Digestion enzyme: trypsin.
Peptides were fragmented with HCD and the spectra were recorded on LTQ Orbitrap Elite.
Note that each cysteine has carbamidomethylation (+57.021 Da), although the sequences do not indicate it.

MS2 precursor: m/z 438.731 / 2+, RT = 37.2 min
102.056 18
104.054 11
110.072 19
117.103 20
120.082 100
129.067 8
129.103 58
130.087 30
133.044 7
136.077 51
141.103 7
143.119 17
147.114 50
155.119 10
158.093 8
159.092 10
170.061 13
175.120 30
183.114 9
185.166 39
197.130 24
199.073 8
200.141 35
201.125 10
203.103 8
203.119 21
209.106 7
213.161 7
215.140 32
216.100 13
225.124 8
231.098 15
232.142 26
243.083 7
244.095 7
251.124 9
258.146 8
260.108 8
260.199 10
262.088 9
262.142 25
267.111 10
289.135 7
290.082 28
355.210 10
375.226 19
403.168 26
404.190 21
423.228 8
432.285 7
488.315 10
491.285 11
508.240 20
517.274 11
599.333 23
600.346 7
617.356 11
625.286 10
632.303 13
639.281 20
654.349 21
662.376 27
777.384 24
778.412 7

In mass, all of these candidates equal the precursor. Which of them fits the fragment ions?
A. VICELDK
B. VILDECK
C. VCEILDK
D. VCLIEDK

(C)
For the b and y ions, the match counts are 5 for A, 3 for B, 7 for C and 5 for D.

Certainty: 98%
Fragment annotation:
102.056  immonium E
129.103  y1-H2O
130.087  y1-NH3
133.044  immonium C(cam)
147.114  y1
260.108  b2
262.142  y2
375.226  y3
488.315  y4
617.356  y5
777.384  y6